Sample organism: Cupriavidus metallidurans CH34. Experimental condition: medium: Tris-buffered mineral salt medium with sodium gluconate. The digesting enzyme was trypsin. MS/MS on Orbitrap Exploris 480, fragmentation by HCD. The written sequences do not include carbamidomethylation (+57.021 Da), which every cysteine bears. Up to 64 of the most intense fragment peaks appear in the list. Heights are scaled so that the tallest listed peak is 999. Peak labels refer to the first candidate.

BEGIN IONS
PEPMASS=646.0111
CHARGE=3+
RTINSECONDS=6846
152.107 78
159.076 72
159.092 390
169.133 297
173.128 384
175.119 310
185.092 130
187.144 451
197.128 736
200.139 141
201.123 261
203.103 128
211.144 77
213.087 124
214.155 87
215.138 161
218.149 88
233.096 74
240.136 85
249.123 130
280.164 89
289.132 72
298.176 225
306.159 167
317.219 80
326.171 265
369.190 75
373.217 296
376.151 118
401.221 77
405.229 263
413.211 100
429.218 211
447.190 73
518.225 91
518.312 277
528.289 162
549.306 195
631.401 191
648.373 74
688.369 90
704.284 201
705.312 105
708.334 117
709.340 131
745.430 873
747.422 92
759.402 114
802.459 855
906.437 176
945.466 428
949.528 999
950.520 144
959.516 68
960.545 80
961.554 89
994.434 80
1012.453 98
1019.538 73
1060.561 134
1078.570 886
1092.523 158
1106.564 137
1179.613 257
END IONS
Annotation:
y2: 218.149
y3: 317.219
y5: 549.306
y6: 648.373
y7: 745.430
y7++: 373.217
b6: 688.369
b7: 759.402
b9: 945.466
b10: 1092.523
y2-H2O: 200.139
y2-NH3: 201.123
Peptide: KLPYDAAADFVPVTMVAK (99%)
Modified residues: none | Formula: C90H142N20O25S | Calculated monoisotopic mass: 1935.0176 Da | Precursor error: -3.1 ppm | Share of listed intensity explained: 20% | Bond coverage: 9 of 17 | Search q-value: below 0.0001 | Observed mass: 1935.011 Da | Residues the ladder does not order: K1-A6, A8-D9, T14-M15, A17-K18